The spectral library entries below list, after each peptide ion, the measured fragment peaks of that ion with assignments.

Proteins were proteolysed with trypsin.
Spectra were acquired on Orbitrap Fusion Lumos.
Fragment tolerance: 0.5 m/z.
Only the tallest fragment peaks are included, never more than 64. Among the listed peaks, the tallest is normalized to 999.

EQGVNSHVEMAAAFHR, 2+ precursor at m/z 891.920
110.14  108 (Imm-H)
129.04  222
147.14  116
171.23  69
175.08  361 (y1)
185.19  97
237.22  62
240.12  123 (b2-H2O)
258.11  95 (b2)
297.20  270 (b3-H2O)
312.19  250 (y2)
313.21  66
314.13  63
315.27  185 (b3)
339.24  75
350.15  60
358.22  68
368.16  222
384.26  62
386.27  93 (a4)
396.25  114 (b4-H2O)
399.41  58
438.27  77
459.24  207 (y3)
530.41  219 (y4)
584.15  58
585.02  228 (y10++)
597.26  106 (b6-H2O)
601.37  226 (y5)
672.45  204 (y6)
679.62  66
685.34  187 (y12++)
686.13  67
689.31  64
706.41  82
724.35  102 (a7)
734.39  267 (b7-H2O)
735.39  82
752.35  145 (b7)
754.89  87
763.44  398 (y14++)
803.41  369 (y7)
804.59  88 (y7 isotope)
818.85  163
823.52  84
833.41  64 (b8-H2O)
834.36  63
851.56  139 (b8)
859.97  105
865.31  62
873.83  107
874.54  343
883.02  999 (precursor-H2O++)
883.73  264 (precursor-NH3++)
915.16  76
932.45  747 (y8)
933.54  107 (y8 isotope)
962.45  82 (b9-H2O)
980.43  106 (b9)
1031.38  515 (y9)
1032.50  111 (y9 isotope)
1168.52  266 (y10)
1255.54  130 (y11)
1369.52  166 (y12)
Certainty: almost certain, 99%